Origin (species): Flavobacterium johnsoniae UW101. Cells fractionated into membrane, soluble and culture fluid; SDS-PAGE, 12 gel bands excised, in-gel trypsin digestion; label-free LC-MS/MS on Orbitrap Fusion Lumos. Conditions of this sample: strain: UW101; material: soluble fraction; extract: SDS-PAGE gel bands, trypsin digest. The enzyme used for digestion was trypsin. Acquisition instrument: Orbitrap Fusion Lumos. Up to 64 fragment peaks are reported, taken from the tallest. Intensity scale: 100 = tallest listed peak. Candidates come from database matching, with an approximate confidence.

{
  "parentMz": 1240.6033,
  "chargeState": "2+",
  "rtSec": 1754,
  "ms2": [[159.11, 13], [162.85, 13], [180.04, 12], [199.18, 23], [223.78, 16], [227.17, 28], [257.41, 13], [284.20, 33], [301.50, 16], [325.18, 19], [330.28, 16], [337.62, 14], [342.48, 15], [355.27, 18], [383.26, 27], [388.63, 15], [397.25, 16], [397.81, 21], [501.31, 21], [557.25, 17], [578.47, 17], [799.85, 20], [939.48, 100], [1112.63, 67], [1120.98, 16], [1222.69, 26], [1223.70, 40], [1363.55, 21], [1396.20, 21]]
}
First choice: IIGVVSQINEEDEDPSKDDIHK (toss-up, 60%) or something else (toss-up, 40%)
Precursor neutral mass: 2479.192 Da
Fragment matches: a2 = 199.18, b2 = 227.17, b3 = 284.20, a4 = 355.27, b4 = 383.26, y3 = 397.25, y8 = 939.48